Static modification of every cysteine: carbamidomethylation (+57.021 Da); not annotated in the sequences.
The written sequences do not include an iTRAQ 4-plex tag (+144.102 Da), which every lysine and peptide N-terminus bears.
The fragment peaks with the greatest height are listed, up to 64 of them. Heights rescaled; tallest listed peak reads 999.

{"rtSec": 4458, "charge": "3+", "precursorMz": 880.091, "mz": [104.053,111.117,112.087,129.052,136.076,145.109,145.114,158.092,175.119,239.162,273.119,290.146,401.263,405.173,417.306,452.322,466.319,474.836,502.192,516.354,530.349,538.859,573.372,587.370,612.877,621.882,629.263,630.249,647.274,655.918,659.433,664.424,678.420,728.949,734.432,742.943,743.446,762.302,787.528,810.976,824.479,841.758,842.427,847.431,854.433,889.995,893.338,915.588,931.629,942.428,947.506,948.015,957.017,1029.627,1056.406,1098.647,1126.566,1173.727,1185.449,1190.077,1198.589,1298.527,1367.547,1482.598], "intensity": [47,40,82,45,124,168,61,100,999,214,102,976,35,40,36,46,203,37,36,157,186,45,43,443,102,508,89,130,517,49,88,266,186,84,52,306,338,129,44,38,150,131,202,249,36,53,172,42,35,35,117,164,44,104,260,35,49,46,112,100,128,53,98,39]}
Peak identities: y1 +R at 175.119; y2 +D at 290.146; y3 +D at 405.173; y5 +QN at 647.274; y6 +D at 762.302; y7 +M at 893.338; y8 +Y at 1056.406; y9 +E at 1185.449; y10 +L at 1298.527; b1 +K at 417.306; b3 +LE at 659.433; b4 +K at 931.629; b4^2 at 466.319; b5^2 +Q at 530.349; b6 +N at 1173.727; b6^2 at 587.370; y1-NH3 at 158.092; y2-NH3 at 273.119; y4-NH3 at 502.192; y5-H2O at 629.263; y5-NH3 at 630.249; y11-H3PO4 at 1367.547; b7-H3PO4^2 at 621.882; b8-H3PO4^2 at 678.420; b9-H3PO4^2 at 742.943; b10-H3PO4^2 at 824.479; b11-H3PO4^2 at 889.995; b12-H3PO4^2 at 947.506; parent-H3PO4^3 at 847.431; int(KQ) at 401.263; immonium M at 104.053; immonium R-NH3 at 112.087; immonium Y at 136.076; tag ion at 145.109; b9-H3PO4^2 isotope at 743.446; b12-H3PO4^2 isotope at 948.015
Peptide call: KLEKQNS[+79.9663]LEYMDQNDDR [very high]
Mods: phosphorylation on S7 | Backbone bonds with an ion: 14 of 16 | Stretches of unproven order: L2-E3, Q13-N14

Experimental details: Source organism: Mus musculus. Experimental condition: material: primary astrocytes; extract: singly phosphorylated peptides; fraction: 2. Digestion enzyme: trypsin. MS/MS acquired on Q Exactive.